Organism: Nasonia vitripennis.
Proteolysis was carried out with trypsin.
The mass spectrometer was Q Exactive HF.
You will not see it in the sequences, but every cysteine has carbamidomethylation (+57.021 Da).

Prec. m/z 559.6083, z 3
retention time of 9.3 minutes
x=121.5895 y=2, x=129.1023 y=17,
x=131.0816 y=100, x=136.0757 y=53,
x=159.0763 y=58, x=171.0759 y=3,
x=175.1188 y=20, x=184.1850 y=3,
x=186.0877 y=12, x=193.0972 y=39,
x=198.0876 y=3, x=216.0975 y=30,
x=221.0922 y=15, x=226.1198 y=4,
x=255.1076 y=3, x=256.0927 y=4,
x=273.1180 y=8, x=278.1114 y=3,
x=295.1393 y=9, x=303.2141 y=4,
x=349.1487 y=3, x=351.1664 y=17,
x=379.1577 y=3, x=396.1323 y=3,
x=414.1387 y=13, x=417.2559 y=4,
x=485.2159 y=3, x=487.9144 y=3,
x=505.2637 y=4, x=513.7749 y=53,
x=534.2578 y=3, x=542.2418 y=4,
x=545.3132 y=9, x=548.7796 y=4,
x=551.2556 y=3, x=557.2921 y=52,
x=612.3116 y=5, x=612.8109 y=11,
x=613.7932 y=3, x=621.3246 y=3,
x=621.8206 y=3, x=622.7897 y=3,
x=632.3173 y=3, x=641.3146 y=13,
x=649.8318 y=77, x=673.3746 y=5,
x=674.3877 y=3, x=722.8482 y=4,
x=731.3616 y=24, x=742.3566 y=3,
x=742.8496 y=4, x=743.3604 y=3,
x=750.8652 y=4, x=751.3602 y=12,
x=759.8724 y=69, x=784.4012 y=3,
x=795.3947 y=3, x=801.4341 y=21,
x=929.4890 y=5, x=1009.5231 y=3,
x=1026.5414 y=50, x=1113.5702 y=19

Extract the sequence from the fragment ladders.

The precursor at m/z 559.6083 with charge 3+ has a neutral mass of 1675.803 Da.

y-ion series, C-terminus onward, starting at 19.018 (water plus a proton):
y1 175.1188: +156.1010 = R
y2 303.2141: +128.0953 = K
y3 417.2559: +114.0418 = N
y4 545.3132: +128.0573 = Q
y5 673.3746: +128.0614 = Q
y6 801.4341: +128.0595 = Q
y7 929.4890: +128.0549 = Q
y8 1026.5414: +97.0524 = P
y9 1113.5702: +87.0288 = S
The whole peptide (MH+) lies 563.24 above the last y ion, matching a gap of unknown composition

Stepping through the b ions from the N-terminus, beginning from a proton (1.007):
b2 159.0763: +158.0690 = tentatively A + S, or G + T, order unknown
b3 216.0975: +57.0212 = G
b4 379.1577: +163.0602 = Y

From b 379.1577, y 1113.5702 and the neutral mass: 185.09 = tentatively A + N, or G + Q, order unknown

So far the sequence reads <gap 158.0690>GY<gap 185.09>SPQQQQNKR, with masses in place of the unread parts.

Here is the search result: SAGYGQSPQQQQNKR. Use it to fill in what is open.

SA weighs 158.069, for the gap of 158.0690.
GQ weighs 185.080, for the gap of 185.09.
Total: 1675.803 Da calculated, 1675.803 Da from the precursor.

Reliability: 0.99
Ions assigned: a2+ = 131.08 | imm. Y = 136.08 | b2+ = 159.08 | y1+ = 175.12 | int GQ = 186.09 | int GY-CO = 193.10 | b3-H2O+ = 198.09 | b3+ = 216.10 | int GY = 221.09 | int PQ = 226.12 | int GQS-H2O = 255.11 | int GQS = 273.12 | int GYG = 278.11 | y2+ = 303.21 | int YGQ = 349.15 | a4+ = 351.17 | b4+ = 379.16 | y3+ = 417.26 | y12+++ = 487.91 | y8-NH3++ = 505.26 | y8++ = 513.77 | y4+ = 545.31 | y9-NH3++ = 548.78 | y9++ = 557.29 | y10-H2O++ = 612.31 | y10-NH3++ = 612.81 | y10++ = 621.32 | y10++ 13C = 621.82 | y11-NH3++ = 641.31 | y11++ = 649.83 | y5+ = 673.37 | y12-NH3++ = 722.85 | y12++ = 731.36 | b14-H2O++ = 742.85 | y13-H2O++ = 750.87 | y13-NH3++ = 751.36 | y13++ = 759.87 | y6-NH3+ = 784.40 | y14++ = 795.39 | y6+ = 801.43 | y7+ = 929.49 | y8-NH3+ = 1009.52 | y8+ = 1026.54 | y9+ = 1113.57